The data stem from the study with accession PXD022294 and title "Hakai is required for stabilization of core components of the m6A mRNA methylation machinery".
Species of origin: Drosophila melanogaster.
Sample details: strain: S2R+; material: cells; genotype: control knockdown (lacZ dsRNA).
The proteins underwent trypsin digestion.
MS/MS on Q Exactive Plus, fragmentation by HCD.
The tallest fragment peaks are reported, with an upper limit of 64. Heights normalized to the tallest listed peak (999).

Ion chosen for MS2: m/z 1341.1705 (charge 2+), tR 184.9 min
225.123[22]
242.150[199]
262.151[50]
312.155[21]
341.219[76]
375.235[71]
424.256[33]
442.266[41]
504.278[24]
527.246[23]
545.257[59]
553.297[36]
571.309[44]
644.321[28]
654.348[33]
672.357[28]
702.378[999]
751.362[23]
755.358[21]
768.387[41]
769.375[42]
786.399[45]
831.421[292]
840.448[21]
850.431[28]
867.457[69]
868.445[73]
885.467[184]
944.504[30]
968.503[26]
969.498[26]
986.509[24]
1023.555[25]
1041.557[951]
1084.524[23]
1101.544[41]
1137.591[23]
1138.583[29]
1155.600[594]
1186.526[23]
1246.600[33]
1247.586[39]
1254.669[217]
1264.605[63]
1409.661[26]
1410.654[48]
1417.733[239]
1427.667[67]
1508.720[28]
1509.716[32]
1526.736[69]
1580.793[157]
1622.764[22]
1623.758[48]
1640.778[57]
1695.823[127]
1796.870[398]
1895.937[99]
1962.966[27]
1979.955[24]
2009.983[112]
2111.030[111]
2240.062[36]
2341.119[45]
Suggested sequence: ALRTELQTM[+15.9949]QPQSGHC[+125.0477]RLEVSR (doubtful)
Observed mass: 2680.326 Da
Annotation:
2111.030	y17
262.151	y2
2341.119	y19
571.309	b5
2240.062	y18
969.498	y7-H2O
1979.955	y16-H2O